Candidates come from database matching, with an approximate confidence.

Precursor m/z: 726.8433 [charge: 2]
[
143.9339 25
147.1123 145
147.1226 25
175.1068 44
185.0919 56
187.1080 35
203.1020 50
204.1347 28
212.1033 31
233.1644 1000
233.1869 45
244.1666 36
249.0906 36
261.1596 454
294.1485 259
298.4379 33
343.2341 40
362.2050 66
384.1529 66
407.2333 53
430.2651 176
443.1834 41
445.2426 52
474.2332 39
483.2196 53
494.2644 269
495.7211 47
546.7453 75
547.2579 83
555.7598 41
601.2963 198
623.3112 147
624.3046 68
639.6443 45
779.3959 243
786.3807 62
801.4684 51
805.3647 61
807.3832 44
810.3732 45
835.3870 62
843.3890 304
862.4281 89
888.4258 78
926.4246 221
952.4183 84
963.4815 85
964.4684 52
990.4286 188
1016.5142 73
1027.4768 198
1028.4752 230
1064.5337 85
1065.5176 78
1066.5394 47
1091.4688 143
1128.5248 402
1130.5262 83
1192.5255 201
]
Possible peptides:
1. FLTTM(+15.99)GYESLM(+15.99)K: very strong
Modifications: oxidation on M5 and oxidation on M11; Molecular formula: C64H101N13O21S2; Backbone bonds with an ion: 10 of 11; Taxon: Bdellovibrio bacteriovorus; Measured neutral mass: 1451.672 Da; Order not shown by the fragments: F1-L2
Peak labels:
147.1123 y1
175.1068 internal-TT-CO
185.0919 internal-TT-H2O
203.1020 internal-TT
233.1644 a2
249.0906 internal-TM(+15.99)
261.1596 b2
294.1485 y2
343.2341 y3-CH4SO
362.2050 b3
407.2333 y3
430.2651 y4-CH4SO
445.2426 b4-H2O
494.2644 y4
495.7211 y8^2
623.3112 y5
779.3959 y7-CH4SO
786.3807 y6
843.3890 y7
926.4246 y8-CH4SO
990.4286 y8
1027.4768 y9-CH4SO
1028.4752 y9-CH4SO+i
1091.4688 y9
1128.5248 y10-CH4SO
1192.5255 y10

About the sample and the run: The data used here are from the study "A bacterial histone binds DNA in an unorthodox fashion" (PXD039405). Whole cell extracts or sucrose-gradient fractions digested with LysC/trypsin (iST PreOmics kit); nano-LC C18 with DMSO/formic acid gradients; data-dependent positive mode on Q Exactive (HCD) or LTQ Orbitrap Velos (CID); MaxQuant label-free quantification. Recorded for this sample: organism: Bdellovibrio bacteriovorus; material: cells; extract: whole cell extract; method: Q Exactive, HCD, 120 min gradient. Digestion was done with trypsin. Tandem mass spectra were obtained by HCD.